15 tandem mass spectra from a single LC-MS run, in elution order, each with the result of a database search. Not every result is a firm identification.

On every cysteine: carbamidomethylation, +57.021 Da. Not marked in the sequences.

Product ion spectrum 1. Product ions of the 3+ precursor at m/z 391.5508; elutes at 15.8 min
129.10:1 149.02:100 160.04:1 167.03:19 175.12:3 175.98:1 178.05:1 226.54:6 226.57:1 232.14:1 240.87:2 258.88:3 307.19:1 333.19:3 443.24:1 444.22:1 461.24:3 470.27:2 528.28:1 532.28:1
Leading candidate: NGKVELAQTGR (0.90)
Modified residues: none
Elemental formula: C48H85N17O17
Calculated monoisotopic mass: 1171.6309 Da
Precursor error: -0.3 ppm
Peaks accounted for: y1 (175.12), y2 (232.14), y3 (333.19), y4-H2O (443.24), y4-NH3 (444.22), y4 (461.24), b5 (528.28), y5 (532.28)

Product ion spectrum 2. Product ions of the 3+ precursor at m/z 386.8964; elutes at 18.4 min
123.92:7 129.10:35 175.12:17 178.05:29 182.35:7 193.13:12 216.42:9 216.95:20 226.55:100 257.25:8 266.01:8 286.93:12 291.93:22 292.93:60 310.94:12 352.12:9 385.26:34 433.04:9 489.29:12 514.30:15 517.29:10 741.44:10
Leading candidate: VRNFKEPLR (0.85) / other (0.15)
Modified residues: none
Elemental formula: C52H87N17O13
Calculated monoisotopic mass: 1157.6669 Da
Precursor error: +0.4 ppm
Peaks accounted for: y1 (175.12), y3++ (193.13), y3 (385.26), a4 (489.29), y4 (514.30), b4 (517.29)

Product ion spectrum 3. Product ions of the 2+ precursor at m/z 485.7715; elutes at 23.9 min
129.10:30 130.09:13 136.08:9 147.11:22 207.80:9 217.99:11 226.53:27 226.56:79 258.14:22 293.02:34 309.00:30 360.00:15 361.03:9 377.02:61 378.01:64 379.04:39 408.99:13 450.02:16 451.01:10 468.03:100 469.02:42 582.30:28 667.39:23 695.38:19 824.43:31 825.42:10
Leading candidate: no reliable match

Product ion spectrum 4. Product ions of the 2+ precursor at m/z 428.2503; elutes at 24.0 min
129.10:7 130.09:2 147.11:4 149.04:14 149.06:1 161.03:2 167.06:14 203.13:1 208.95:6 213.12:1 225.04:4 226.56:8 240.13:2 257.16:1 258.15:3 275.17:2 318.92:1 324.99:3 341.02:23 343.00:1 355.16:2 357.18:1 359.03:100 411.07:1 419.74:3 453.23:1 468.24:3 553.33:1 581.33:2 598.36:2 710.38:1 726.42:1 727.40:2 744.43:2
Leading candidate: unknown

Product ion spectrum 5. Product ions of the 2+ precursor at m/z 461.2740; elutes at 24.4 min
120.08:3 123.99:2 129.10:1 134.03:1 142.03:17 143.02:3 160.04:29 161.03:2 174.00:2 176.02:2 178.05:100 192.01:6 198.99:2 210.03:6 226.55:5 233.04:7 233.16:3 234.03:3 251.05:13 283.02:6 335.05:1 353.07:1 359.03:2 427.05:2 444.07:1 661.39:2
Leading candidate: FITIKDGK (0.60) / other (0.40)
Peaks accounted for: Imm-F (120.08), y1-H2O (129.10), a2 (233.16), y6 (661.39)

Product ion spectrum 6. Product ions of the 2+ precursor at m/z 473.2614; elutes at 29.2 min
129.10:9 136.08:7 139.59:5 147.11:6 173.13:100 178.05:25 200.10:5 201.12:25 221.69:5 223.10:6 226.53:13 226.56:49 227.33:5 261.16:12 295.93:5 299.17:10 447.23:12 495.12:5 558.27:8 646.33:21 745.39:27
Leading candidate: TVVAQWNK (0.85) / other (0.15)
Modified residues: none
Elemental formula: C43H68N12O12
Calculated monoisotopic mass: 944.5080 Da
Precursor error: +0.3 ppm
Peaks accounted for: y1-H2O (129.10), y1 (147.11), a2 (173.13), AQ internal (200.10), b2 (201.12), y2 (261.16), VAQ internal (299.17), y3 (447.23), y4-NH3 (558.27), y5 (646.33), y6 (745.39)

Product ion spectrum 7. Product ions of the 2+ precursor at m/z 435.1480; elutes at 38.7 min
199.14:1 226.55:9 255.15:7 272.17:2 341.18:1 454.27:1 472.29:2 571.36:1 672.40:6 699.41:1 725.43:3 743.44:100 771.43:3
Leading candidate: unassigned

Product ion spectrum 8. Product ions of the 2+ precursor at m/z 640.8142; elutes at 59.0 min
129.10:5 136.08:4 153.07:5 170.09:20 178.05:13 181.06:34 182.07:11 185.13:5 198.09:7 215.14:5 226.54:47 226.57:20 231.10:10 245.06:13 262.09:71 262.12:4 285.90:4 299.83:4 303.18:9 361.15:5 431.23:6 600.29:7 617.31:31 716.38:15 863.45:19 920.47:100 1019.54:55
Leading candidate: NM[Oxidation]VGFVWQGAR (0.99)
Modified residues: oxidation on M2
Elemental formula: C57H85N17O15S
Calculated monoisotopic mass: 1279.6132 Da
Precursor error: +0.5 ppm
Peaks accounted for: b2-CH4SO (198.09), b2-NH3 (245.06), b2 (262.09), y3 (303.18), y4 (431.23), y5-NH3 (600.29), y5 (617.31), y6 (716.38), y7 (863.45), y8 (920.47), y9 (1019.54)

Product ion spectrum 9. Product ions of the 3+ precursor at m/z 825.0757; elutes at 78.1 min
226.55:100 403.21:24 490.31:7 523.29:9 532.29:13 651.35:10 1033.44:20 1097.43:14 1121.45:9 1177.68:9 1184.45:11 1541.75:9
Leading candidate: GPDGKPVPTLTLLSPGM[Oxidation]DYDPMR (0.55) / other (0.45)
Peaks accounted for: y3 (403.21), b11-H2O++ (523.29), b11++ (532.29), b7 (651.35), y9 (1097.43), y10 (1184.45)

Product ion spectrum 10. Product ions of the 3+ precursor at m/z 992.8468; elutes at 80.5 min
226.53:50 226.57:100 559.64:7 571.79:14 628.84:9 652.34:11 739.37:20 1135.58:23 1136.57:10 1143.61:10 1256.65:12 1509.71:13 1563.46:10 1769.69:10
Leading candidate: IGM[Oxidation]KPEEIDLIIVGTDTPEAVSPPDAPR (0.60) / other (0.40)
Peaks accounted for: b10++ (571.79), y6 (652.34), y7 (739.37), y11 (1135.58), y15 (1509.71)

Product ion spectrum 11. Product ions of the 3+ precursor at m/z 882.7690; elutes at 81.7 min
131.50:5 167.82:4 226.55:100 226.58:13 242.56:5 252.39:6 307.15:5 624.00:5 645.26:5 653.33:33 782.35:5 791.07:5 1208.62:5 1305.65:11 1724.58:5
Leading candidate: GANLAEM[Oxidation]TNAGVPVPPGFTISAEVCK (0.60) / other (0.40)
Peaks accounted for: y2 (307.15), y12++ (653.33), y11 (1208.62), y12 (1305.65)

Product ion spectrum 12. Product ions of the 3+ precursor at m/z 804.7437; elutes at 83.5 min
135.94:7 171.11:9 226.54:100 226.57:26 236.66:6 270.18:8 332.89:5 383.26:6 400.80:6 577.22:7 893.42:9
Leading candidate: VAVLVSSGM[Oxidation]GGFLTLAEQNEVM[Oxidation]K (0.60) / other (0.40)
Peaks accounted for: b2 (171.11), b3 (270.18), b4 (383.26), y7 (893.42)

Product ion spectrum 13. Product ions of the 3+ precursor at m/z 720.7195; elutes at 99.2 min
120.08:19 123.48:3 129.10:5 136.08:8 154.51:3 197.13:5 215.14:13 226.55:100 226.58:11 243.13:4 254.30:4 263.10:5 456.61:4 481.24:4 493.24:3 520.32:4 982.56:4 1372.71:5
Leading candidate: none found

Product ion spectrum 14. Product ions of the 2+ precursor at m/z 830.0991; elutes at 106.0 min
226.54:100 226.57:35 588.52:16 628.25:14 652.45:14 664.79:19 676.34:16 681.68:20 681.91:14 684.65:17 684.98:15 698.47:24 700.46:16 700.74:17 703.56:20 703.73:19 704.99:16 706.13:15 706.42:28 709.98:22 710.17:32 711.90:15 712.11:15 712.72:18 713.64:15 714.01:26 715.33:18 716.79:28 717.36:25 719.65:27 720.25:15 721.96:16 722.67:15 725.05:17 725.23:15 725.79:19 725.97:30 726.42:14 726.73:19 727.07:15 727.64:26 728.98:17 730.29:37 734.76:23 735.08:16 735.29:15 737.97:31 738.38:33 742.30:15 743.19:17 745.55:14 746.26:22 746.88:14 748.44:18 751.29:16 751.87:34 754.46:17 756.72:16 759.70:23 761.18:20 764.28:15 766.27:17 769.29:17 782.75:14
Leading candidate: unidentified

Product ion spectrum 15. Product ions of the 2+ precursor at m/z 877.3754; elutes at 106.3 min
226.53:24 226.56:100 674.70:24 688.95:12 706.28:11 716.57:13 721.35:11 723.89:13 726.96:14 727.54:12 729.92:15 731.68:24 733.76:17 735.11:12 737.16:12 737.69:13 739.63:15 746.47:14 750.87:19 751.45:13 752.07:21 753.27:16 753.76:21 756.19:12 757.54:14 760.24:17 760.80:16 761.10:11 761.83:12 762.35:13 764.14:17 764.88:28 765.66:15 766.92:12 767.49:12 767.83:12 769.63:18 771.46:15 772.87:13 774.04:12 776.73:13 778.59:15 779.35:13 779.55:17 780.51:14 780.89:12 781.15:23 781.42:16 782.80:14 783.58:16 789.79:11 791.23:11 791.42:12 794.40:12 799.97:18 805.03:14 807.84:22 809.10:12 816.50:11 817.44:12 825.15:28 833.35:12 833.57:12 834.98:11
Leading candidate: unknown

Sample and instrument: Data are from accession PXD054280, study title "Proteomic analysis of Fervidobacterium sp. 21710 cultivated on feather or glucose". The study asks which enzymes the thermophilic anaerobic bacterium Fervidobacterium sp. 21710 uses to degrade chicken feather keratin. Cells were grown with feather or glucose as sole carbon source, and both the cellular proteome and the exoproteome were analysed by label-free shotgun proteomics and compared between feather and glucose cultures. Proteins extracted by bead-beating, short SDS-PAGE migration, single band excised, cysteines alkylated, trypsin digestion; peptides analysed on Orbitrap Exploris 480 in data-dependent mode; spectral counting. Experimental condition: organism: Fervidobacterium sp; strain: DSM 21710; genome: CP126500. The sample was digested using trypsin. The instrument in this experiment was Orbitrap Exploris 480.